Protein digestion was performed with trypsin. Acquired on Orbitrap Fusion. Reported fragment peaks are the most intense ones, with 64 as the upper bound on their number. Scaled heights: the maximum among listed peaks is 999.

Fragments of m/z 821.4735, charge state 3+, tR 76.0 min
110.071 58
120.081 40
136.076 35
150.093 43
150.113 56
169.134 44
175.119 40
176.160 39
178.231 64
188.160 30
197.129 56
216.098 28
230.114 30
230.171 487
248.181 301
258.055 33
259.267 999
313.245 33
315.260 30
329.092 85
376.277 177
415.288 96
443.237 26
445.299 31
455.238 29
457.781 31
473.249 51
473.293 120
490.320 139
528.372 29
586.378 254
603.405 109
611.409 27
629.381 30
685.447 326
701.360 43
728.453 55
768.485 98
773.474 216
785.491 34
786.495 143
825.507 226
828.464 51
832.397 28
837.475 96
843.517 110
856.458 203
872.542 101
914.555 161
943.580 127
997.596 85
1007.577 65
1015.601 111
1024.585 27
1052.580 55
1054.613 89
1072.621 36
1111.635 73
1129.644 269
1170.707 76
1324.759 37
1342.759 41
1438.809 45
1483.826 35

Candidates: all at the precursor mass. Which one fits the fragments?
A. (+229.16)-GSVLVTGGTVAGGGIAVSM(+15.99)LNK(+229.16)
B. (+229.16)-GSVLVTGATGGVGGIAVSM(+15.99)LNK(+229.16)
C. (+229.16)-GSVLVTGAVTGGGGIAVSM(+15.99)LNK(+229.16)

B

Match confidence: very high
Peak annotations:
216.098  int. TGG
230.114  int. TGA
230.171  intact tag
376.277  y(1)
445.299  a(3)
473.293  b(3)
490.320  y(2)
586.378  b(4)
603.405  y(3)
685.447  b(5)
768.485  b(6)-H2O
773.474  y(5)-CH4SO
786.495  b(6)
825.507  b(7)-H2O
837.475  y(5)
843.517  b(7)
872.542  y(6)-CH4SO
914.555  b(8)
943.580  y(7)-CH4SO
997.596  b(9)-H2O
1007.577  y(7)
1015.601  b(9)
1054.613  b(10)-H2O
1072.621  b(10)
1111.635  b(11)-H2O
1129.644  b(11)
1170.707  y(10)-CH4SO
1342.759  b(14)